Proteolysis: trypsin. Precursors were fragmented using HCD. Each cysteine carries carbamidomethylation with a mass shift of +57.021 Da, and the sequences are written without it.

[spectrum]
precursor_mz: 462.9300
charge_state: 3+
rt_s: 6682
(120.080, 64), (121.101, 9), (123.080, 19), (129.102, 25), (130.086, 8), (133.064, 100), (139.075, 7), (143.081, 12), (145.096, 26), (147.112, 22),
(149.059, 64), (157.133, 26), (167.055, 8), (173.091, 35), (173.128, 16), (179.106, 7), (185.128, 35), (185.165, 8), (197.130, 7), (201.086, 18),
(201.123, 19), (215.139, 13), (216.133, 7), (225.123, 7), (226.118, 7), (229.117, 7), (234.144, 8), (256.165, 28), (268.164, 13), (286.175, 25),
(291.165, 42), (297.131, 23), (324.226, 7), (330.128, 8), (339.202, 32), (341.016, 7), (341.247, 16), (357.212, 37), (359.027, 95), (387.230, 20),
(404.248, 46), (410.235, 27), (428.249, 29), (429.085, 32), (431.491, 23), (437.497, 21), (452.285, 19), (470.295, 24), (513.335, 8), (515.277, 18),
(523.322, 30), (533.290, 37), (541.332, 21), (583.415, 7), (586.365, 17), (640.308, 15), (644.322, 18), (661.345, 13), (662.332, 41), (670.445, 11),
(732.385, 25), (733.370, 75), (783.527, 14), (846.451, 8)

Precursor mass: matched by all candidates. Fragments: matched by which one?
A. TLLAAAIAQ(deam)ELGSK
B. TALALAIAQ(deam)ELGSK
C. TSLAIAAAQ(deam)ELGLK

The answer is TALALAIAQ(deam)ELGSK, option B. b and y ions matched: 11 for A, 13 for B and 1 for C.

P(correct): 0.99
Fragment ions: 733.370 [y7] | 404.248 [y4] | 291.165 [y3] | 662.332 [y6] | 533.290 [y5] | 357.212 [b4] | 173.091 [b2] | 185.128 [internal-AL] | 339.202 [b4-H2O] | 523.322 [b6-H2O] | 256.165 [internal-ALA] | 157.133 [internal-AL-CO] | 145.096 [a2] | 129.102 [y1-H2O] | 286.175 [b3] | 470.295 [b5] | 147.112 [y1] | 541.332 [b6] | 452.285 [b5-H2O] | 201.086 [internal-AQ(deam)] | 644.322 [y6-H2O] | 515.277 [y5-H2O] | 268.164 [b3-H2O] | 234.144 [y2] | 130.086 [y1-NH3] | 330.128 [internal-AQ(deam)E] | 846.451 [y8] | 513.335 [a6] | 216.133 [y2-H2O]